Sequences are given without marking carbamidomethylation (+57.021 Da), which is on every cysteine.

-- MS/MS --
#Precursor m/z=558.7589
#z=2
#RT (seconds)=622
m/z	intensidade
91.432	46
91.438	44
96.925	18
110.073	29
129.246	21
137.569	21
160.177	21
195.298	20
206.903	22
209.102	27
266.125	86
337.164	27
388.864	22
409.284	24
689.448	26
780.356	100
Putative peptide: AGHAPGGHCPR
Confidence: possible
Measured neutral mass: 1115.503 Da
Fragment ions:
780.36  y7
266.13  b3 +AGH
337.16  b4 +A
209.10  int(HA)
110.07  Imm-H

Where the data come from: Taxon: Mus musculus. Conditions of this sample: strain: B16F10; material: cells; genotype: stable expression of TurboID-MFN2; extract: streptavidin pull-down of biotinylated proteins. Enzymatic digestion was performed using trypsin. The instrument was Q Exactive, and the fragmentation method was HCD.